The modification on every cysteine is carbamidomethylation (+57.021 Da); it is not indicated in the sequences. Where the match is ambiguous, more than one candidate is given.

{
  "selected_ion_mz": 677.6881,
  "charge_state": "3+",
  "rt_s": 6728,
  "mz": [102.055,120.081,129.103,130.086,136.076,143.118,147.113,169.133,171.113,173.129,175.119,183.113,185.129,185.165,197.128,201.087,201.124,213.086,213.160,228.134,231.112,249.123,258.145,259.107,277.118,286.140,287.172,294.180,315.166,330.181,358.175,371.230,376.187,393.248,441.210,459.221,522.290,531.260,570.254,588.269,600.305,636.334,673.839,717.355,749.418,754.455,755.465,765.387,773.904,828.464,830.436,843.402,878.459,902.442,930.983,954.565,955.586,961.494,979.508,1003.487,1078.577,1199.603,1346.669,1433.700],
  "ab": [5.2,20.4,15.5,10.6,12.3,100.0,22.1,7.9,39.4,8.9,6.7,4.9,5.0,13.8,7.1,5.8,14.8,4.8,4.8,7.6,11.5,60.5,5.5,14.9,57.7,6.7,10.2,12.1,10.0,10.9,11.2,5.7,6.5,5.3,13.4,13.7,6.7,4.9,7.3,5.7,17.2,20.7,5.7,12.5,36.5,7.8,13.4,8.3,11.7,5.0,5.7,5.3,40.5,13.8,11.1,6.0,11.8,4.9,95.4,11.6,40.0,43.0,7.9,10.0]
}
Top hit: AVGSGLLSFPVTHFDDQLK
Est. probability: 99%
Other possibilities: -
PTMs: none; Elemental formula: C93H143N23O28; Monoisotopic mass: 2030.0473 Da; Measured neutral mass: 2030.042 Da; Residues whose order the peaks leave open: A1-V2, P10-V11, F14-L18
Matched peaks: 120.081 imm F | 129.103 y1-H2O | 130.086 y1-NH3 | 143.118 a2 | 147.113 y1 | 171.113 b2 | 228.134 b3 | 258.145 SGL internal | 287.172 a4 | 315.166 b4 | 371.230 y3-NH3 | 600.305 y10^2+ | 673.839 y11^2+ | 717.355 y12^2+ | 765.387 y6 | 773.904 y13^2+ | 830.436 y14^2+ | 902.442 y7 | 930.983 y17^2+ | 1003.487 y8 | 1199.603 y10 | 1346.669 y11 | 1433.700 y12
Probable co-eluting peptide: EFVTELNEVFK (2+), giving 277.118 b2 | 294.180 y2 | 376.187 b3 | 393.248 y3 | 522.290 y4 | 636.334 y5 | 749.418 y6 | 878.459 y7 | 979.508 y8 | 1078.577 y9

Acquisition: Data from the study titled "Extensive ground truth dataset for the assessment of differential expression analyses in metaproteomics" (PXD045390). The sample was digested using trypsin. The spectra come from Orbitrap Exploris 480, and fragmentation was by HCD.